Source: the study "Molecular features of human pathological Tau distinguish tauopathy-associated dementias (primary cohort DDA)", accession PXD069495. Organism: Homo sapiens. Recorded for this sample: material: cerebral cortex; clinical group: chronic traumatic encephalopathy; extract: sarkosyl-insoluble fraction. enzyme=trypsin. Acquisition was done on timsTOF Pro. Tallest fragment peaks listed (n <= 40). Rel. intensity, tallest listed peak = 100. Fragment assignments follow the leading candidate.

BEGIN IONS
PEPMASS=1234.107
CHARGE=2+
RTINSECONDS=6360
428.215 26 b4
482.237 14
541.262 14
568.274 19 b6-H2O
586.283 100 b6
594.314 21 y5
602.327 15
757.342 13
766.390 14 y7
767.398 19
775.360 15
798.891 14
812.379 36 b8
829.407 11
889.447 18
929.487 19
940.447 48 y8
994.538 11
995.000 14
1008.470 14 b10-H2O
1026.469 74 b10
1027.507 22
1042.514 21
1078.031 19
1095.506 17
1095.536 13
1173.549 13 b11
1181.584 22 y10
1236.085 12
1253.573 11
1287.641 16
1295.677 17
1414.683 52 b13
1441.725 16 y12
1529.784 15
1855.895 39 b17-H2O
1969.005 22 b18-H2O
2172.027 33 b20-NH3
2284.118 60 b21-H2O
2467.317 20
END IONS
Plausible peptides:
  INAEGTPEDVFLQLC[+71.0371]TAIDSIF - 90%
Mods: propionamide on C15
Formula: C110H171N25O37S
Matched intensity: 63%
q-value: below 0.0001
Source protein: Adenylate kinase isoenzyme 5 (AK5, Q9Y6K8)
Protein positions: 541-562
Taxon: Homo sapiens
Neutral mass: 2466.199 Da